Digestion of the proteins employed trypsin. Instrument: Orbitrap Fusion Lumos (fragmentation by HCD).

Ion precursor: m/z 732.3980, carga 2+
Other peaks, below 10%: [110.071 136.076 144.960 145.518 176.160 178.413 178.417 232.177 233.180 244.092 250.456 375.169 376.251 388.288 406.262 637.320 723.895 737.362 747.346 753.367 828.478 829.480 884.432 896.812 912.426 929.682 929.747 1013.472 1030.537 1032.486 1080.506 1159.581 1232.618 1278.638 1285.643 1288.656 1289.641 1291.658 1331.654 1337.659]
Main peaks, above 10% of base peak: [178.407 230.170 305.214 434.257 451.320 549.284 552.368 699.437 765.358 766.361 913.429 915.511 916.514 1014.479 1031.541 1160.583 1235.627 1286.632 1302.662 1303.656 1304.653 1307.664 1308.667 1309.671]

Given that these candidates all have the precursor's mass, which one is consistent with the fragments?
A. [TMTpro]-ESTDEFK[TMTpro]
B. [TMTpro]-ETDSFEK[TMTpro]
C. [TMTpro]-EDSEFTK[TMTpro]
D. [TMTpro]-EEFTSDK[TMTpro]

[TMTpro]-EDSEFTK[TMTpro], labeled C.

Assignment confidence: confident
Matched peaks:
intact tag 305.214
a1 406.262
b1 434.257
y1 451.320
b2 549.284
y2 552.368
y3 699.437
a4 737.362
b4-H2O 747.346
b4 765.358
y4 828.478
a5 884.432
b5 912.426
y5 915.511
b6 1013.472
y6 1030.537